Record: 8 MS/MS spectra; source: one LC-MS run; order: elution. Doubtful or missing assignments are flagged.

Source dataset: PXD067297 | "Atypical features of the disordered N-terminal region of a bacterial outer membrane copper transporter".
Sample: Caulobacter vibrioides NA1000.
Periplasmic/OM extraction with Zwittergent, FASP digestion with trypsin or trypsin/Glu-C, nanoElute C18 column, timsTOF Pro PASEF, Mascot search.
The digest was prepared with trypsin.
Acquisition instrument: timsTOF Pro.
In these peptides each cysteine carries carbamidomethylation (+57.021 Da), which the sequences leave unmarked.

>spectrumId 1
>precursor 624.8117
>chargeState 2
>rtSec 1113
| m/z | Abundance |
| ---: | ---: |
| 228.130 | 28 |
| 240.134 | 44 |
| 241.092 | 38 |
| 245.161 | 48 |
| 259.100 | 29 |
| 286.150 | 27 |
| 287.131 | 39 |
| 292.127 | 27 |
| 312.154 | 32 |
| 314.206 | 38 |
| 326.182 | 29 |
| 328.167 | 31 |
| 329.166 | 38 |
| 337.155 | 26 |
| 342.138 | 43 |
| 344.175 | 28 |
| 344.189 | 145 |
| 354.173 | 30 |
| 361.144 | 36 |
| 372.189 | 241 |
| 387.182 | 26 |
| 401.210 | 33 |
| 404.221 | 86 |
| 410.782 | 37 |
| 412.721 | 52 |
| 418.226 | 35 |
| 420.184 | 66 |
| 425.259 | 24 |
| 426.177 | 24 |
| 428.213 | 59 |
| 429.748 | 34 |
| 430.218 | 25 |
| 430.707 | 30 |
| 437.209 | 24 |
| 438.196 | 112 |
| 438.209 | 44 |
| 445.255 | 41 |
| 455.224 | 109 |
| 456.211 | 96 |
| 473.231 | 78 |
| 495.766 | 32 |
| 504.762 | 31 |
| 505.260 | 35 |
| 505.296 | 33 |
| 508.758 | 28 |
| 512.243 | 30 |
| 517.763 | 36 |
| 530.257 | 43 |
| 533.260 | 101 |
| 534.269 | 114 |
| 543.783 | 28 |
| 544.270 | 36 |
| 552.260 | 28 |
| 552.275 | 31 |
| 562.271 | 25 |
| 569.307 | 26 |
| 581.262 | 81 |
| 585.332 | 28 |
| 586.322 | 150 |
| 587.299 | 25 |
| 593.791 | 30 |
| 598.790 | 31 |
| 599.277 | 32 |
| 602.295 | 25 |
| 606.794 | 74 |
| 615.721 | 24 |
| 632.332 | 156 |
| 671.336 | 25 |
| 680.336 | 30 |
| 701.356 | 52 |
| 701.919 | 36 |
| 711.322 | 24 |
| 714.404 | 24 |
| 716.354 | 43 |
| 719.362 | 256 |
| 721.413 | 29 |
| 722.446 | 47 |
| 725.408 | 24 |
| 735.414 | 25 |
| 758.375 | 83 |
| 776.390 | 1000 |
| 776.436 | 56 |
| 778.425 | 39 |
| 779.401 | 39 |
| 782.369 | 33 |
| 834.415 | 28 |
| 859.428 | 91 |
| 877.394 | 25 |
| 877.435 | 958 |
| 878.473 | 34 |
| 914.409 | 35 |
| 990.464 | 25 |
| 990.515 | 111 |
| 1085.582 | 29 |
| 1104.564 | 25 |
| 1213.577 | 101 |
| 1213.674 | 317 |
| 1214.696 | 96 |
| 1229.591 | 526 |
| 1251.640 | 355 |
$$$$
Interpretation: GSNLTGSVQ(deam)TQR, probability 95%
Matched peaks: y7 at 776.39; y8 at 877.44; y6 at 719.36; b4 at 372.19; y5 at 632.33; a4 at 344.19; y9 at 990.52; b5-18 at 455.22; y4 at 533.26; b5-17 at 456.21; y8-18 at 859.43; y3 at 404.22; y7-18 at 758.38; b5 at 473.23; y6-18 at 701.36; b6 at 530.26; b8 at 716.35; b3-18 at 241.09; y10-17^2 at 544.27; b7-18 at 599.28; y9^2 at 495.77; b4-18 at 354.17; y8-17^2 at 430.71; b6-18 at 512.24; b3 at 259.10; y10-18^2 at 543.78; y2-17 at 286.15; y11-18^2 at 587.30; y8-18^2 at 430.22; y10 at 1104.56

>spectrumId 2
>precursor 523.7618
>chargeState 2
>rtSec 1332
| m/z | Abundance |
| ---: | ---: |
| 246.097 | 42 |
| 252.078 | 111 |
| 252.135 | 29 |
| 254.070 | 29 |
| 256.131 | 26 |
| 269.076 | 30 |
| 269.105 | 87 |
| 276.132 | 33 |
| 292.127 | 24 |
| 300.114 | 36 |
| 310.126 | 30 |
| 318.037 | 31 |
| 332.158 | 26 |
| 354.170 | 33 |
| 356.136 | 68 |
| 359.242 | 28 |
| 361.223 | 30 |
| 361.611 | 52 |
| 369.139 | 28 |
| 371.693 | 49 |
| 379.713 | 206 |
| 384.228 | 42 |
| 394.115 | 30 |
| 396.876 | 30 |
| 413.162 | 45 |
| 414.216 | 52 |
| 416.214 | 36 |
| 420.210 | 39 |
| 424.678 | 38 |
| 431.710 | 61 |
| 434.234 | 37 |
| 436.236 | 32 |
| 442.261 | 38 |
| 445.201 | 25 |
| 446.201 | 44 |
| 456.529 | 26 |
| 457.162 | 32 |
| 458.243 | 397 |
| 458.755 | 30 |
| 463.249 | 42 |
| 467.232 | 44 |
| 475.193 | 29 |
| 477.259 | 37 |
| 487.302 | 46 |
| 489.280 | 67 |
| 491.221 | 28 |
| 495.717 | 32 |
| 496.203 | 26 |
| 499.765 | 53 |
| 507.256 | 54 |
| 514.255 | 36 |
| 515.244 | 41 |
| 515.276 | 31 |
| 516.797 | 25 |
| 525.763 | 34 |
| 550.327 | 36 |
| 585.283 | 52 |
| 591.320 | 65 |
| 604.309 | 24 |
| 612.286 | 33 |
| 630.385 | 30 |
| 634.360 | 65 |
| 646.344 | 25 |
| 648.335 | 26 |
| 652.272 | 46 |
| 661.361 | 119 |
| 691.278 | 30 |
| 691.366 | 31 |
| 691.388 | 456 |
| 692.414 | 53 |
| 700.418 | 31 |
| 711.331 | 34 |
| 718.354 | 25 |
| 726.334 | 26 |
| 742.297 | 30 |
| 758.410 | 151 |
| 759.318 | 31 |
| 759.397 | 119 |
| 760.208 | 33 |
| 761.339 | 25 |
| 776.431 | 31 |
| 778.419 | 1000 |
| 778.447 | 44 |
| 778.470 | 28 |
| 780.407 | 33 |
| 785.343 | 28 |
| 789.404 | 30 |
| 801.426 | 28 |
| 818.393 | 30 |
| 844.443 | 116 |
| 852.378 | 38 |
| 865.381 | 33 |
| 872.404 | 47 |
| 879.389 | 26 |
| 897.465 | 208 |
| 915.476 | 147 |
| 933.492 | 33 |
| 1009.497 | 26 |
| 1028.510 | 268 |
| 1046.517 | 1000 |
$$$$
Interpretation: MHSGFQALR, probability 99%
Matched peaks: y7 at 778.42; p at 1046.52; y6 at 691.39; y8^2 at 458.24; y8-18 at 897.47; y8 at 915.48; b2 at 269.11; b3 at 356.14; y5 at 634.36; b8 at 872.40; y4 at 487.30; b4 at 413.16; p-17^2 at 515.24; b7 at 759.32; b7-17 at 742.30; y3 at 359.24; internal SGF at 292.13

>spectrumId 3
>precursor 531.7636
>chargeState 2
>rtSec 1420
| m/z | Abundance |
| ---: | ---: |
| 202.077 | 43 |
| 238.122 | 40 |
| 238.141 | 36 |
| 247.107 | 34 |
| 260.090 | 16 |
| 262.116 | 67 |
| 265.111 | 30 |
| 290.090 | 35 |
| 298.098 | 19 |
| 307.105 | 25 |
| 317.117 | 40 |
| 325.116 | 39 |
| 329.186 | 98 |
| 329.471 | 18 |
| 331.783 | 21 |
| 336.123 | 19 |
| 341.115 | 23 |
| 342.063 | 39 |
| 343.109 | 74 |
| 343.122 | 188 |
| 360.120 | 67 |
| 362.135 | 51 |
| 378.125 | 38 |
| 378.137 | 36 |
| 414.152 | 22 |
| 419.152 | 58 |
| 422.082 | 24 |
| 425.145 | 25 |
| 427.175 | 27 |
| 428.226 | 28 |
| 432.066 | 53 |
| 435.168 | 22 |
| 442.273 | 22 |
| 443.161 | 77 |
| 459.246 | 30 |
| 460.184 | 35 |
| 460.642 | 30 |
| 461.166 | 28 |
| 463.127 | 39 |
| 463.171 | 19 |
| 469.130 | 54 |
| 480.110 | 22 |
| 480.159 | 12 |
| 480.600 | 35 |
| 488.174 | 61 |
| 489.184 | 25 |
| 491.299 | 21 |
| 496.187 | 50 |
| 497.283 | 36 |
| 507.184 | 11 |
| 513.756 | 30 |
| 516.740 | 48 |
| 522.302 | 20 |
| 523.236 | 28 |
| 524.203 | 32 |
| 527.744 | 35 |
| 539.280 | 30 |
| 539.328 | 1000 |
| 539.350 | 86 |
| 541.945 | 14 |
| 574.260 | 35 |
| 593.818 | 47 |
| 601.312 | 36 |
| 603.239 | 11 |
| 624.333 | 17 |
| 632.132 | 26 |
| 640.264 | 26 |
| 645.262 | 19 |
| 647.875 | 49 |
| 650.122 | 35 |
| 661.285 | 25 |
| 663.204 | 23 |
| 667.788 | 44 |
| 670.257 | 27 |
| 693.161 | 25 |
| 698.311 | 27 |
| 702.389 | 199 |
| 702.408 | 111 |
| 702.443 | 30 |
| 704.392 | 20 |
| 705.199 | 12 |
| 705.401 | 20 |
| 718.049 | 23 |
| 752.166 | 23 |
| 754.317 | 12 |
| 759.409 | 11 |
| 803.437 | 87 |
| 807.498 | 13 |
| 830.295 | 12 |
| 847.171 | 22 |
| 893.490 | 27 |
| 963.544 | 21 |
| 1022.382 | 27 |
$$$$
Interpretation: DGSTYPIPGR, probability 75%
Matched peaks: y5 at 539.33; y6 at 702.39; b4-18 at 343.12; y7 at 803.44; b5 at 524.20; y4 at 442.27; y5-17 at 522.30; b3 at 260.09; b6-18 at 603.24

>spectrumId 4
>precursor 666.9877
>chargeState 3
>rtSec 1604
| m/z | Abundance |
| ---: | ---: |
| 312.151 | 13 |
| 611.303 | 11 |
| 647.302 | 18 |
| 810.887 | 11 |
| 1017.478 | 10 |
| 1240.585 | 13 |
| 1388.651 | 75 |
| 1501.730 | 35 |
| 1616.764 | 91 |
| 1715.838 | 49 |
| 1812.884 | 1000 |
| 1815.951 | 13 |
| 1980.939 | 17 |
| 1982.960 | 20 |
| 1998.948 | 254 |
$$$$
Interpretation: DAPVDLPHHAGELDVERE, probability 90%
Matched peaks: y16 at 1812.88; p at 1998.95; y14 at 1616.76; y12 at 1388.65; y15 at 1715.84; y13 at 1501.73; y5 at 647.30; b6 at 611.30; y9 at 1017.48

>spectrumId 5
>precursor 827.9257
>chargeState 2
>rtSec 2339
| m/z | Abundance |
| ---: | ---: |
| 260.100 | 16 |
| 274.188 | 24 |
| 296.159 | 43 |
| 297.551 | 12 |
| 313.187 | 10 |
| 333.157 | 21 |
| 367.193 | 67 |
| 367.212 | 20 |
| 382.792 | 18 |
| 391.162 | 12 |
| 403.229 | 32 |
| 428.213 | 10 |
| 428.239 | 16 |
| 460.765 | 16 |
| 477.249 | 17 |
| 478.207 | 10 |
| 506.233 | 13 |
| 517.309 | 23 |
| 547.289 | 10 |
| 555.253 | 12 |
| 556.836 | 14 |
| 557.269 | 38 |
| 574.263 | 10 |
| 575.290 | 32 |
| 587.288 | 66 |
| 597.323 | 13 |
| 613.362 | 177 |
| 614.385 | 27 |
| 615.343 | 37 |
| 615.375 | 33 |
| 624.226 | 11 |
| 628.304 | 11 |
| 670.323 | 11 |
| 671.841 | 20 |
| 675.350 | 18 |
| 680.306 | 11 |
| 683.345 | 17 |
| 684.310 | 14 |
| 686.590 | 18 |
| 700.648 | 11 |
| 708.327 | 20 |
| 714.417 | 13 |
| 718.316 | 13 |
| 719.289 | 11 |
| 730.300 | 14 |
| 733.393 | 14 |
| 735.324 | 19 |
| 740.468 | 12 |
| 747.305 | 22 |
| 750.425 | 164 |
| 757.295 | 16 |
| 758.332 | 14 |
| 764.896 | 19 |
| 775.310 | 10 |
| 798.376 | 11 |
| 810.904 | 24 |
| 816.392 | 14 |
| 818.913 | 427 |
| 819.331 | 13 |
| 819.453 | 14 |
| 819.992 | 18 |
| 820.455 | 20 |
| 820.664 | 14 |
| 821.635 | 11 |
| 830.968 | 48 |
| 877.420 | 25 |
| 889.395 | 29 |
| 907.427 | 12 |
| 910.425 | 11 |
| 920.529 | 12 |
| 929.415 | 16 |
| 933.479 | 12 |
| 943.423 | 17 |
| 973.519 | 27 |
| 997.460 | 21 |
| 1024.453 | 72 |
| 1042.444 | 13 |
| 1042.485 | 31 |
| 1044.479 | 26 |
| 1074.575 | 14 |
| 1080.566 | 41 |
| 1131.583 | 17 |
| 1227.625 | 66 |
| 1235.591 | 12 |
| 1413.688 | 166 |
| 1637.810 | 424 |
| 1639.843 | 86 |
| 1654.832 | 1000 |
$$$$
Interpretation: QIADFCGLHPLEVR, probability 99%
Matched peaks: p at 1654.83; p-18^2 at 818.91; y5 at 613.36; y12 at 1413.69; y6 at 750.43; b9-18 at 1024.45; y10 at 1227.63; b3-17 at 296.16; y9 at 1080.57; b5-18 at 557.27; b5 at 575.29; y3 at 403.23; b9 at 1042.49; y2 at 274.19; y11^2 at 671.84; b6 at 735.32; internal HPLE at 477.25; y8^2 at 460.77; y6-17 at 733.39; b11-17 at 1235.59; y8 at 920.53; b4 at 428.21; b7-17 at 775.31; b3 at 313.19; internal FCGL at 478.21; a5 at 547.29

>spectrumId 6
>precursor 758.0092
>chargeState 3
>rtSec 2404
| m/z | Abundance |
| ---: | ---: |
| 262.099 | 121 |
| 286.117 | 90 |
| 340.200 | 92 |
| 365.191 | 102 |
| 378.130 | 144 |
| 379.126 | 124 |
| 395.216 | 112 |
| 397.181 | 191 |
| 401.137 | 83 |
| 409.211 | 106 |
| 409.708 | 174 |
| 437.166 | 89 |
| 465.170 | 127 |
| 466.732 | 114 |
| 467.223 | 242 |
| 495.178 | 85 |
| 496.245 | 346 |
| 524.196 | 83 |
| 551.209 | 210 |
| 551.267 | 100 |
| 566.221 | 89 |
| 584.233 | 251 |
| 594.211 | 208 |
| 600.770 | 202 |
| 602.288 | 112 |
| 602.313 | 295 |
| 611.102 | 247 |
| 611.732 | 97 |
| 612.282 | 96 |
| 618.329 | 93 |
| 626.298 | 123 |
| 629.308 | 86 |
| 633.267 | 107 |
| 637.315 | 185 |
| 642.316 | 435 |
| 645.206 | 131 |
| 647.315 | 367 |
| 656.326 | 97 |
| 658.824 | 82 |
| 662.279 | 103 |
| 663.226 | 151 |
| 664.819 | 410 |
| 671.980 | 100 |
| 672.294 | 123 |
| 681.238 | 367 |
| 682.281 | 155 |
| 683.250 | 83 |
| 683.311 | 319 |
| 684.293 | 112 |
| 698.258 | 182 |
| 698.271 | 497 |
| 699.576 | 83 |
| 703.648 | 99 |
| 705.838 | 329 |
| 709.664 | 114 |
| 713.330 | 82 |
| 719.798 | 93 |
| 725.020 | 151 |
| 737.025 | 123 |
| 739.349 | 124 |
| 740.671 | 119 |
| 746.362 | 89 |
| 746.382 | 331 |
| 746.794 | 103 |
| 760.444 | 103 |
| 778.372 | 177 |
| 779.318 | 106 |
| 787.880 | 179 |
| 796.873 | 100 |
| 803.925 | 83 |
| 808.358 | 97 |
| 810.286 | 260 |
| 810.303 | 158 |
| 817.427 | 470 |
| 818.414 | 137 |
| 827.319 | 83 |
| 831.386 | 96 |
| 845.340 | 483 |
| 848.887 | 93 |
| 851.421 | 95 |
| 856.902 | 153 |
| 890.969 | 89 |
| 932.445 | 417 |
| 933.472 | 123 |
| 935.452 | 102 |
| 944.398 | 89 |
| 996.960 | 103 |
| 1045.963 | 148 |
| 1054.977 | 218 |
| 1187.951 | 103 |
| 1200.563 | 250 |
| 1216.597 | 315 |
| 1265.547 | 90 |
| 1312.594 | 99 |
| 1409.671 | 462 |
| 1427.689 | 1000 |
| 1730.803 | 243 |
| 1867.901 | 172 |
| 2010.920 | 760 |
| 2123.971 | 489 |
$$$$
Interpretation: KDQFQVADPNGQVFSSFDNE, probability 99%
Matched peaks: b13 at 1427.69; b18 at 2010.92; y7 at 845.34; b7 at 817.43; b13-18 at 1409.67; b8 at 932.45; b12^2 at 664.82; b5 at 647.32; y6-17 at 681.24; b6 at 746.38; b13-17^2 at 705.84; b11 at 1200.56; b16-18 at 1730.80; y5-17 at 594.21; internal PNGQ at 397.18; y6 at 698.26; b14^2 at 787.88; y2 at 262.10; b8^2 at 466.73; b7^2 at 409.21; b18-18^2 at 996.96; b15^2 at 831.39; internal SSFD at 437.17; y8 at 944.40; b5-18 at 629.31; y4 at 524.20; y7-18 at 827.32

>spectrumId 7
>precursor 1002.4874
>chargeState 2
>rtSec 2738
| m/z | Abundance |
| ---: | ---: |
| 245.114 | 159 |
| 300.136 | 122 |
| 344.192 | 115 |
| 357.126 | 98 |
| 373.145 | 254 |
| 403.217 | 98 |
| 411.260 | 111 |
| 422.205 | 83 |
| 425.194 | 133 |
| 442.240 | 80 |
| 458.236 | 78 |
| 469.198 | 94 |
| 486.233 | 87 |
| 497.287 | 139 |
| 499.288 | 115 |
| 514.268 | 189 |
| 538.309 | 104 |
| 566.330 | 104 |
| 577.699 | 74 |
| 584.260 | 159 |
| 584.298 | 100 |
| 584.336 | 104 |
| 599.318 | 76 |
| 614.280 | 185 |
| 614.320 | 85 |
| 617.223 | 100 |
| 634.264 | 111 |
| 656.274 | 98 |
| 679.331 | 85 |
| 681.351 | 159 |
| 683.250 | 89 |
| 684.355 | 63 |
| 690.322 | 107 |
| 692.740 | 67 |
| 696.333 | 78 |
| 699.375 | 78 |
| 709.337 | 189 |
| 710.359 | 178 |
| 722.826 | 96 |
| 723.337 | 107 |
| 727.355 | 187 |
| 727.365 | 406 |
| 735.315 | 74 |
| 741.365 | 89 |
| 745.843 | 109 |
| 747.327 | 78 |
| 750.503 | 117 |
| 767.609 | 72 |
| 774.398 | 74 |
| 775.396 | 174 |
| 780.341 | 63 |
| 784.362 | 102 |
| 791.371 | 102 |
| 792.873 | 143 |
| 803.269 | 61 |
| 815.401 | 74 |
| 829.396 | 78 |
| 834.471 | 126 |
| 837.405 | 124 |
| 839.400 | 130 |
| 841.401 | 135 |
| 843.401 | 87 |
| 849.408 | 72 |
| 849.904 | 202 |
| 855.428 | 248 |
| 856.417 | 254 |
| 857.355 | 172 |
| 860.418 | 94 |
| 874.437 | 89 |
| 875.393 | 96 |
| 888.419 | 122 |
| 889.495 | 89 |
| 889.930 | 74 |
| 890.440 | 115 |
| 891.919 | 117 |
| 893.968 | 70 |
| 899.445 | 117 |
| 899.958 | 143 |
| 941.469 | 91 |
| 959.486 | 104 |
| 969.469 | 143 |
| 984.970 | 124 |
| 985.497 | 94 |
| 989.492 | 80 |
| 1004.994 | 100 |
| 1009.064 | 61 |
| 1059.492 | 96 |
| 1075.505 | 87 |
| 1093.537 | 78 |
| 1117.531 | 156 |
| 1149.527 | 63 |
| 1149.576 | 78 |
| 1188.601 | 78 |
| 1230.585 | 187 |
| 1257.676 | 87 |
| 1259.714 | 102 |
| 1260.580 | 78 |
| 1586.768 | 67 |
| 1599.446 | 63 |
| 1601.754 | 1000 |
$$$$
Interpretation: LNDPSSIQGGFNSGNLLVGD, probability 50%
Matched peaks: b16 at 1601.75; b7 at 727.37; b8 at 855.43; b12 at 1230.59; b6 at 614.28; b10 at 969.47; b8-18 at 837.41; y4 at 403.22; a10 at 941.47; y11-17 at 1075.51; b4-18 at 422.21; a7 at 699.38; y12 at 1149.58; y13-17 at 1260.58; y8 at 774.40

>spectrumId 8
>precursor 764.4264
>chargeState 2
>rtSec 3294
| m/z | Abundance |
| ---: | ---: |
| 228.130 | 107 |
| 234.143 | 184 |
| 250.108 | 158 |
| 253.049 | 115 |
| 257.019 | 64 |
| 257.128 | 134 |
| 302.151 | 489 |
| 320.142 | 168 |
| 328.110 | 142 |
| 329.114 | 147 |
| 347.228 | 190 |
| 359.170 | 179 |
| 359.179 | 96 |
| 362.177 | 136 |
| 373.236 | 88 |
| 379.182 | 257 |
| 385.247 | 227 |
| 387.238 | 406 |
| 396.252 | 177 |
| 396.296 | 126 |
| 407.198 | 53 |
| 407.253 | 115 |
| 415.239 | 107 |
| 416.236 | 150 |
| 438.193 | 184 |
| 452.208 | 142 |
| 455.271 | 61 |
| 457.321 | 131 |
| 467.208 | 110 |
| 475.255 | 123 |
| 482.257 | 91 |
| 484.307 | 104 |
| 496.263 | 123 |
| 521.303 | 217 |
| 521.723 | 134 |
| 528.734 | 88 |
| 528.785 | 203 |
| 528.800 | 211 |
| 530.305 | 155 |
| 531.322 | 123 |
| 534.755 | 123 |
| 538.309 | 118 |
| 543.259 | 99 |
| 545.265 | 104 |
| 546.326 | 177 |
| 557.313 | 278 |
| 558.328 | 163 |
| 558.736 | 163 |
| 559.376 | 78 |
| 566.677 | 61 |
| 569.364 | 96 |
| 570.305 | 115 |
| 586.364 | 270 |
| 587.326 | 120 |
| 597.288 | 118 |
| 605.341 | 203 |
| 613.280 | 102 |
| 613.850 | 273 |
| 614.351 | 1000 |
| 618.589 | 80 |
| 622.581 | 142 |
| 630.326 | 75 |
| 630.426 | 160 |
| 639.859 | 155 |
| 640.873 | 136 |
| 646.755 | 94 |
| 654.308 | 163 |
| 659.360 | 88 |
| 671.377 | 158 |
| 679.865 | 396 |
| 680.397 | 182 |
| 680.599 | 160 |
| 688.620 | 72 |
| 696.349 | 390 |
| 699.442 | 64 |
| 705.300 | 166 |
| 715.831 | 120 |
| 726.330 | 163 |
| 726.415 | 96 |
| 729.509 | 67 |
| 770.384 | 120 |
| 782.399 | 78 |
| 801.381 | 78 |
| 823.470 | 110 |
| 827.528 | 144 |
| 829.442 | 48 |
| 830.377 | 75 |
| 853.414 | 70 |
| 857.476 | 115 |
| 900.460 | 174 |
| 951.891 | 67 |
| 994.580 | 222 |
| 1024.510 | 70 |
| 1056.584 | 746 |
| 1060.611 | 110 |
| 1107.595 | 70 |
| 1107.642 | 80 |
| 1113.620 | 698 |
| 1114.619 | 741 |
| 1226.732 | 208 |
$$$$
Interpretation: LGMIGPDDVVLALSK, probability 60%
Matched peaks: y10 at 1056.58; y11 13C at 1114.62; y11 at 1113.62; b3 at 302.15; y11^2 at 557.31; y12^2 at 613.85; internal LALS at 385.25; y10^2 at 528.80; y12-17^2 at 605.34; y3 at 347.23; y2 at 234.14; y6 at 630.43; b4 at 415.24